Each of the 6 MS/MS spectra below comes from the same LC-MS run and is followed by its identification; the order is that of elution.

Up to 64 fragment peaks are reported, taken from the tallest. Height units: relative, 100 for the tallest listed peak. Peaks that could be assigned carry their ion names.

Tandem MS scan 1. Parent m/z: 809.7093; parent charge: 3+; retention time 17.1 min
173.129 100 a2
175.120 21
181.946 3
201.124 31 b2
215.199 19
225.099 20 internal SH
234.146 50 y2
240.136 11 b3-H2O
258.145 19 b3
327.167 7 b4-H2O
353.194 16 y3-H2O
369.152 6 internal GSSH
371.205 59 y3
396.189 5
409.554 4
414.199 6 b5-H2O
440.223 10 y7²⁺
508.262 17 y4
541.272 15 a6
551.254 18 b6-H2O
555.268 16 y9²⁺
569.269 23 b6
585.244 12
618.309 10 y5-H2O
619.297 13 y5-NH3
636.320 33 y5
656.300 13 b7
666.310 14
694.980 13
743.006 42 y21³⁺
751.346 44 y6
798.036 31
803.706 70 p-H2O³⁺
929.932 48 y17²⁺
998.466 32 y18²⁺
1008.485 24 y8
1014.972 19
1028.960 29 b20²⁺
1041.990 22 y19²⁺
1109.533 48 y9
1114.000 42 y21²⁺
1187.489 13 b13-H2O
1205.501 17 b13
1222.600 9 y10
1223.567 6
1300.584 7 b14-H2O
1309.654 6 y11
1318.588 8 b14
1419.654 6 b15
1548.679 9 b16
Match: SLGSSHSNSSSSSLTEKDQHHSK
Posterior probability: 99%
Chemical formula: C96H155N33O41; Matched intensity: 87%; Bonds covered: 16 of 22; Taxon: Mus musculus; Precursor neutral mass: 2426.106 Da

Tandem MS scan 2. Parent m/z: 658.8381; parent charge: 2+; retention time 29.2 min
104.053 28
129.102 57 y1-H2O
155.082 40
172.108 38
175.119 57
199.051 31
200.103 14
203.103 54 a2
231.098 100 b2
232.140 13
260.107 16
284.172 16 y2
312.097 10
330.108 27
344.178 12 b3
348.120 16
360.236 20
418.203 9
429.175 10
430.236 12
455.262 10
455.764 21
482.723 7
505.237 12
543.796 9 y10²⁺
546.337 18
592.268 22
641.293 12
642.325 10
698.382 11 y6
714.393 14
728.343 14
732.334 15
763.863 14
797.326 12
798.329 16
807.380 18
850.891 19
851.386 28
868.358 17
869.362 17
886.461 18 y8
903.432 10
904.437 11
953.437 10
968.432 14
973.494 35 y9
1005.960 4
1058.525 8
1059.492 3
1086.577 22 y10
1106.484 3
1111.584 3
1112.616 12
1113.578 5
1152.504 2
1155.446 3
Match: TELSSTTAELHK
Posterior probability: 90%
Chemical formula: C55H93N15O22; Matched intensity: 32%; Bonds covered: 5 of 11; Taxon: Mus musculus; Precursor neutral mass: 1315.662 Da

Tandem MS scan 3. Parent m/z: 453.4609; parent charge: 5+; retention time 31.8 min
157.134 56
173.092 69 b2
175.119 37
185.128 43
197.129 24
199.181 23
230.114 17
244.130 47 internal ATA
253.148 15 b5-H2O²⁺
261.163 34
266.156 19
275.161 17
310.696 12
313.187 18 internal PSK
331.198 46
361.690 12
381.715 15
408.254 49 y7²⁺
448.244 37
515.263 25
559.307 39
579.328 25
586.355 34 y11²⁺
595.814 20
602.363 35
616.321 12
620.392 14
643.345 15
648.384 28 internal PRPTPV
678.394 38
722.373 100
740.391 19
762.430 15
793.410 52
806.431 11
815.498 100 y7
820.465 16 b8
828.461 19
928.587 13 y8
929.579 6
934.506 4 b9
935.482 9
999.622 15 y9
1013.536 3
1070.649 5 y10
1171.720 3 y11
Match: ATPRPTPVNSATAALPSKVKEK
Posterior probability: 90%
Chemical formula: C99H171N29O31; Matched intensity: 33%; Bonds covered: 8 of 21; Taxon: Mus musculus; Precursor neutral mass: 2262.268 Da

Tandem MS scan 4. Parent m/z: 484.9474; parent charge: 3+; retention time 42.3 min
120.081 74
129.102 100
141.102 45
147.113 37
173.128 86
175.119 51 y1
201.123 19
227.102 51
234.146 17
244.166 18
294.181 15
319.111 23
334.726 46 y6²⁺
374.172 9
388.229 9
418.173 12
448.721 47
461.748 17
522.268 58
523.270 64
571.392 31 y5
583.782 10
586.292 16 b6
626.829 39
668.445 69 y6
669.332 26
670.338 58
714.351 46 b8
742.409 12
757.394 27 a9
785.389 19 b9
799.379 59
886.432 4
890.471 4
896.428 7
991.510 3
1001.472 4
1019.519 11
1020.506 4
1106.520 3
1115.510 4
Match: SRAEAAAGAPGIILR
Posterior probability: 90%
Chemical formula: C62H109N21O19; Matched intensity: 24%; Bonds covered: 5 of 14; Taxon: Mus musculus; Precursor neutral mass: 1451.820 Da

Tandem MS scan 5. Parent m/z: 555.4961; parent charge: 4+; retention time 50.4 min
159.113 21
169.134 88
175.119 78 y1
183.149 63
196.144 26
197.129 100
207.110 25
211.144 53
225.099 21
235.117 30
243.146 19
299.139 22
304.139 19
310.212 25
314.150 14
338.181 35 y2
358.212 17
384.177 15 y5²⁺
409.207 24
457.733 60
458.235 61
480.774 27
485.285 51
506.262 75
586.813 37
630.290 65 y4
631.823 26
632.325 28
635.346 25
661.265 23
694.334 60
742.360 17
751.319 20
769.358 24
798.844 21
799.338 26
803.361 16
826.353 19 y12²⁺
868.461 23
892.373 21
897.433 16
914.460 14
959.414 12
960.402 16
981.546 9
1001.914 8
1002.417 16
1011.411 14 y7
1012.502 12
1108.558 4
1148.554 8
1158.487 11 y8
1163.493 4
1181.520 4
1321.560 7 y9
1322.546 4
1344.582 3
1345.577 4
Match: QIYYSDKYFDEHYEYR
Posterior probability: 99%
Chemical formula: C104H135N23O32; Matched intensity: 15%; Bonds covered: 8 of 15; Taxon: Mus musculus; Precursor neutral mass: 2217.955 Da

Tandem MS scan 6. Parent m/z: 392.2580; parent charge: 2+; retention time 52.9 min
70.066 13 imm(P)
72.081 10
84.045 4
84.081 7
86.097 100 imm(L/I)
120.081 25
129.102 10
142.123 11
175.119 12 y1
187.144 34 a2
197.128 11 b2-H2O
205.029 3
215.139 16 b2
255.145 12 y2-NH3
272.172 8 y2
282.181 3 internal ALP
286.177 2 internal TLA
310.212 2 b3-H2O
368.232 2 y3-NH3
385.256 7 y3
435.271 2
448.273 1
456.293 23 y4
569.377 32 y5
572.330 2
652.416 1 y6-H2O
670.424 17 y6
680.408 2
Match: ITLALPR
Posterior probability: 98%
Chemical formula: C36H66N10O9; Matched intensity: 79%; Bonds covered: 6 of 6; Precursor neutral mass: 782.501 Da

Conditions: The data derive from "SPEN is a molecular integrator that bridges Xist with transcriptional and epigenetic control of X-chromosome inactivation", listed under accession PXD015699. Biological source: Mus musculus. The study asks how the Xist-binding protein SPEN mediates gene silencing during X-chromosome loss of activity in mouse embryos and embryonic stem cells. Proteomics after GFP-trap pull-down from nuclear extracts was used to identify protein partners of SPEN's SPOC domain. Sample details: material: nuclear extract; extract: GFP-trap immunoprecipitate. Proteolysis was carried out with trypsin. Recorded with HCD fragmentation (instrument: Q Exactive HF-X).